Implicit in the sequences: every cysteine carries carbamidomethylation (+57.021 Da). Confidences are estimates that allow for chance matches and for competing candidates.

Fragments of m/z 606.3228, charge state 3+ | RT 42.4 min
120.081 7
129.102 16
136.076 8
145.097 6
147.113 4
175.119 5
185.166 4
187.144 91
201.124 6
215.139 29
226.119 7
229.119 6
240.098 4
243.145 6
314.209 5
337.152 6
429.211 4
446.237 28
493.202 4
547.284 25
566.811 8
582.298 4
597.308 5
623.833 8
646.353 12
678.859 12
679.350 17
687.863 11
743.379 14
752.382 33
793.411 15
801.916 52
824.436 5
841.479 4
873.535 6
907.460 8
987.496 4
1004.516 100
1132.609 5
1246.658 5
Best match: TLVEQNKPNFVTPSSR [very high, 99%]
Calculated monoisotopic mass: 1815.9479 Da
Precursor error: -0.7 ppm
Source protein: DUF155 domain-containing protein (KIW84_062478, A0A9D4W5Z6)
Taxon: Pisum sativum
Neutral mass: 1815.947 Da
Ions assigned:
120.081 7 Imm-F
129.102 16 unknown
136.076 8 unknown
145.097 6 unknown
147.113 4 unknown
175.119 5 y1
185.166 4 unknown
187.144 91 a2
201.124 6 int VT
215.139 29 b2
226.119 7 unknown
229.119 6 int VE
240.098 4 unknown
243.145 6 int NK
314.209 5 b3
337.152 6 unknown
429.211 4 y4-NH3
446.237 28 y4
493.202 4 unknown
547.284 25 y5
566.811 8 y10(2+)
582.298 4 unknown
597.308 5 unknown
623.833 8 y11(2+)
646.353 12 y6
678.859 12 y12-H2O(2+)
679.350 17 y12-NH3(2+)
687.863 11 y12(2+)
743.379 14 y13-H2O(2+)
752.382 33 y13(2+)
793.411 15 unknown
801.916 52 y14(2+)
824.436 5 unknown
841.479 4 unknown
873.535 6 unknown
907.460 8 y8
987.496 4 y9-NH3
1004.516 100 y9
1132.609 5 y10
1246.658 5 y11

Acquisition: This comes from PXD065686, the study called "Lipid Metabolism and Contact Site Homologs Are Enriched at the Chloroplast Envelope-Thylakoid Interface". The sample material stems from Lathyrus oleraceus. Sample conditions: material: chloroplast membrane fraction; extract: sucrose gradient membrane fraction, in-gel tryptic digest. Protease used: trypsin. Measurements were performed with Orbitrap Eclipse as the instrument.